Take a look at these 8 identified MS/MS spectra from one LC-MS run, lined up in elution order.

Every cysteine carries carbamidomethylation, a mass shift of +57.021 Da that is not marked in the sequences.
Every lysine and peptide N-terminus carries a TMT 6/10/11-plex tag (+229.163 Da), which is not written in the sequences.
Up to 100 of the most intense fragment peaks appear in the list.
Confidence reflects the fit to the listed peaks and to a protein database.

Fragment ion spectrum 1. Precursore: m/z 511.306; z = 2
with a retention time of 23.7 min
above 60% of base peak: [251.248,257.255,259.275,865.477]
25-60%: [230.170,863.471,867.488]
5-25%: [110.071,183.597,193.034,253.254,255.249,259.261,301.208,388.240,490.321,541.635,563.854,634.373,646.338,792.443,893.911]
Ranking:
- ASSGGGK (90%)
Chemical formula: C37[13C]8H78N10[15N]2O14
Calculated mass: 1020.5970 Da
Fragment matches: 490.321 is y3 | 634.373 is y5 | 301.208 is b1 | 388.240 is b2 | 646.338 is b6 | 230.170 is intact tag

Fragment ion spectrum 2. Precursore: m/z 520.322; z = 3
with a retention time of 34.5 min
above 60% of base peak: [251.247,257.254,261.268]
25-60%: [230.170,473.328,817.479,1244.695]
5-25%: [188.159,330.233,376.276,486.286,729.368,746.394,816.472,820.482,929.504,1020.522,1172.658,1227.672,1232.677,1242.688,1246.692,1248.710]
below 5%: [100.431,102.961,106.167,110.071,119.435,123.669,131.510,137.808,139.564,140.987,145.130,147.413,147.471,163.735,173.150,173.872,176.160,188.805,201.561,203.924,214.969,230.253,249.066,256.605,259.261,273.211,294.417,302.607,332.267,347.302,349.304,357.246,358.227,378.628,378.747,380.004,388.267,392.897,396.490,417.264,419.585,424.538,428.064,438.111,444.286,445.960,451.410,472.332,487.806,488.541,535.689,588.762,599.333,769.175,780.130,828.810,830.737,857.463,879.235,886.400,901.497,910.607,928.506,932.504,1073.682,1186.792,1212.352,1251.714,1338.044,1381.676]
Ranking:
- QQNEKPK (90%)
Chemical formula: C60[13C]12H122N15[15N]3O19
Calculated mass: 1557.9447 Da
Fragment matches: 376.276 is y1 | 473.328 is y2 | 1073.682 is y5 | 358.227 is b1 | 486.286 is b2 | 729.368 is b4 | 330.233 is a1 | 230.170 is intact tag

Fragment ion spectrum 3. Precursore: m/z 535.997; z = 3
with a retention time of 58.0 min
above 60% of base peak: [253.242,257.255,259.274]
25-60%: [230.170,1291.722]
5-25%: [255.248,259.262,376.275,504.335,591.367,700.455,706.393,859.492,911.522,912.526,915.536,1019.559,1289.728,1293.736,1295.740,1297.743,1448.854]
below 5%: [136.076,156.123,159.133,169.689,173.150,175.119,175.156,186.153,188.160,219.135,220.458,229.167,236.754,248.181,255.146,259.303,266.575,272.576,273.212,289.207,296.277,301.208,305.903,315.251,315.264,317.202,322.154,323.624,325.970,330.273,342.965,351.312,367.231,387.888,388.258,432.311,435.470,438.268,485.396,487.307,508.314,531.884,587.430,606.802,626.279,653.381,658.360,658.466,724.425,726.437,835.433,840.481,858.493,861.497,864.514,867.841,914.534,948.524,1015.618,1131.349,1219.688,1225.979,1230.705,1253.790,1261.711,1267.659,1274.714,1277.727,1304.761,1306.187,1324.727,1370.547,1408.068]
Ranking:
- KALEDSQK (90%)
Chemical formula: C62[13C]12H127N14[15N]3O21
Calculated mass: 1604.9706 Da
Fragment matches: 376.275 is y1 | 504.335 is y2 | 591.367 is y3 | 706.393 is y4 | 835.433 is y5 | 948.524 is y6 | 1019.559 is y7 | 587.430 is b1 | 658.466 is b2 | 1015.618 is b5 | 508.314 is b5^2 | 1230.705 is b7 | 487.307 is y2-NH3 | 230.170 is intact tag

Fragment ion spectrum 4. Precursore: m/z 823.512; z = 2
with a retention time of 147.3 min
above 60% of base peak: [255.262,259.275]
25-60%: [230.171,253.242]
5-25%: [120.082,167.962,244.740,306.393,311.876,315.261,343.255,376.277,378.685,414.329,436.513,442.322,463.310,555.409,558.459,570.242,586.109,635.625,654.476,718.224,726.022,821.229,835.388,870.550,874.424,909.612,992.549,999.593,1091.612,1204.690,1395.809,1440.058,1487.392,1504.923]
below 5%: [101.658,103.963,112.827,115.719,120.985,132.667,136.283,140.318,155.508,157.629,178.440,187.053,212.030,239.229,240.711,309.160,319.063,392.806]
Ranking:
- LVIVSEEAISK (99%)
Chemical formula: C69[13C]8H134N14[15N]2O22
Calculated mass: 1645.0068 Da
Fragment matches: 376.277 is y1 | 463.310 is y2 | 992.549 is y7 | 1091.612 is y8 | 1204.690 is y9 | 343.255 is b1 | 442.322 is b2 | 555.409 is b3 | 654.476 is b4 | 870.550 is b6 | 999.593 is b7 | 315.261 is a1 | 414.329 is a2 | 230.171 is intact tag

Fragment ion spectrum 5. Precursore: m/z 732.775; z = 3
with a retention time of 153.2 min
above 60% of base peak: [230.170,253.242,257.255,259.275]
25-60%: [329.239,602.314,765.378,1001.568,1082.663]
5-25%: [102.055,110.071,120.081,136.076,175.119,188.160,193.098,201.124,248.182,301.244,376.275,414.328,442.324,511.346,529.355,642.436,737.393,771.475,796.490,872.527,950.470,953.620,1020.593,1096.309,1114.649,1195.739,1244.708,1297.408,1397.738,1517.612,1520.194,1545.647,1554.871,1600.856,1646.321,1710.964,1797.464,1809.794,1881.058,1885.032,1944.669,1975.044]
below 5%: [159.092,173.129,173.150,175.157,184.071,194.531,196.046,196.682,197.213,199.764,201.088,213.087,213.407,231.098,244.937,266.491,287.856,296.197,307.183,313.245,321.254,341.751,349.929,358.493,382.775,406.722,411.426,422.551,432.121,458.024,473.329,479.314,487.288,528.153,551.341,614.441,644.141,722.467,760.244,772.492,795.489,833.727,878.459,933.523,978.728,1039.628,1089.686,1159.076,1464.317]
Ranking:
- VLSLETEIEGYKK (99%)
Chemical formula: C92[13C]12H173N18[15N]3O29
Calculated mass: 2195.3022 Da
Fragment matches: 376.275 is y1 | 953.620 is y4 | 1082.663 is y5 | 1195.739 is y6 | 1554.871 is y9 | 329.239 is b1 | 442.324 is b2 | 529.355 is b3 | 642.436 is b4 | 771.475 is b5 | 872.527 is b6 | 1001.568 is b7 | 1114.649 is b8 | 511.346 is b3-H2O | 301.244 is a1 | 414.328 is a2 | 614.441 is a4 | 102.055 is E immonium | 136.076 is Y immonium | 230.170 is intact tag

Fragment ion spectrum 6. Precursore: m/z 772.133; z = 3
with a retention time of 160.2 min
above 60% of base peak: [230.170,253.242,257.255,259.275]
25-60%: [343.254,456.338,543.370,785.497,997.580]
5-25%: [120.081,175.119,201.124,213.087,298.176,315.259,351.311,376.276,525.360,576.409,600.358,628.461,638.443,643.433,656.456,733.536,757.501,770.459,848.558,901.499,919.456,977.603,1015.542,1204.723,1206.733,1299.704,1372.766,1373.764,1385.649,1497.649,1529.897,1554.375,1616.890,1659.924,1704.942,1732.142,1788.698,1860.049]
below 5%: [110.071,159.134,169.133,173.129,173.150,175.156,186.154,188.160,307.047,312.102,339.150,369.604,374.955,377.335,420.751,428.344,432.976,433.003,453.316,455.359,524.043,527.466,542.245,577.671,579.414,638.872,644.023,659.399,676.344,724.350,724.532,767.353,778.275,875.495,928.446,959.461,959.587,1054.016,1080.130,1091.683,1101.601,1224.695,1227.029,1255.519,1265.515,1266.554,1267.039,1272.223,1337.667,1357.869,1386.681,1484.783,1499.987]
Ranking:
- LLSIEPDINLEDKK (99%)
Chemical formula: C96[13C]12H183N20[15N]3O31
Calculated mass: 2313.3764 Da
Fragment matches: 376.276 is y1 | 733.536 is y2 | 848.558 is y3 | 977.603 is y4 | 1204.723 is y6 | 659.399 is y7^2 | 1529.897 is y9 | 343.254 is b1 | 456.338 is b2 | 543.370 is b3 | 656.456 is b4 | 785.497 is b5 | 997.580 is b7 | 1224.695 is b9 | 959.587 is y4-H2O | 525.360 is b3-H2O | 638.443 is b4-H2O | 315.259 is a1 | 428.344 is a2 | 628.461 is a4 | 757.501 is a5 | 230.170 is intact tag
Another precursor seems to contribute: LEQIGMNPTAETYLVLHR/3 at m/z 772.09, with 175.119 is y1 | 600.358 is b3 | 770.459 is b5 | 901.499 is b6 | 1015.542 is b7 | 1101.601 is y9 | 1299.704 is y11

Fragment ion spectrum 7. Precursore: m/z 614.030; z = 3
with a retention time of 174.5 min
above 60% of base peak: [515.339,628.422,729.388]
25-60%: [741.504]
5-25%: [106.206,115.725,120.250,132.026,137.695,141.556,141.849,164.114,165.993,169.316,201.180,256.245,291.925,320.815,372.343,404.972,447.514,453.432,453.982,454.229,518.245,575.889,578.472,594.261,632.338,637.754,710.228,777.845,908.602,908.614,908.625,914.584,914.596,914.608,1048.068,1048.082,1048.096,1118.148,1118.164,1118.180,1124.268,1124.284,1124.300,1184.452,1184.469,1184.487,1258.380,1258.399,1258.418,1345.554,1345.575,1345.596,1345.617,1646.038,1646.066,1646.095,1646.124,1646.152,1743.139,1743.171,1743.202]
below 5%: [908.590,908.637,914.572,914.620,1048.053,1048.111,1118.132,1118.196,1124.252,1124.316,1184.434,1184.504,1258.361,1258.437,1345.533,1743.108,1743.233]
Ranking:
- TIAIIAEGIPENLTR (90%)
Chemical formula: C79[13C]4H143N20[15N]O25
Calculated mass: 1839.0669 Da
Fragment matches: 632.338 is y5 | 729.388 is y6 | 515.339 is b3 | 628.422 is b4 | 741.504 is b5 | 454.229 is int. IPEN

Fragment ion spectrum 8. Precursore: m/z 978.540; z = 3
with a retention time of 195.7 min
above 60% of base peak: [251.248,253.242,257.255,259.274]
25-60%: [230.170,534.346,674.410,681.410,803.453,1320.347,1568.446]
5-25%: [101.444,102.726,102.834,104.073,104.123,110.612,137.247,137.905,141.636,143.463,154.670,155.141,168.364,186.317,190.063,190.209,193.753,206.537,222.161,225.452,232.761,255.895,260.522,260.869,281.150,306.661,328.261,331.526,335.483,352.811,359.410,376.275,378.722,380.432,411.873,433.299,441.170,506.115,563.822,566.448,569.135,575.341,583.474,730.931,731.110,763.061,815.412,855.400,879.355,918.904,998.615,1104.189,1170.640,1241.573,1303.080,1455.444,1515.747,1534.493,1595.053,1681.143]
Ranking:
- MTIVEIRDPDAIVEGGDVLFTGK (90%)
Chemical formula: C125[13C]8H219N29[15N]2O40S
Calculated mass: 2932.5985 Da
Fragment matches: 376.275 is y1 | 433.299 is y2 | 534.346 is y3 | 681.410 is y4 | 575.341 is b3 | 674.410 is b4 | 803.453 is b5 | 1170.640 is b8-NH3 | 230.170 is intact tag

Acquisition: Sample: Mytilus galloprovincialis. Experimental condition: run type: fraction series; material: gills; mixed conditions: control, solvent control (acetone) and TDCPP 10 µg/L at 7 and 28 days; extract: high pH reversed-phase peptide fraction; fraction: fraction 5. Digestion was done with trypsin. Instrument used: LTQ Orbitrap Elite.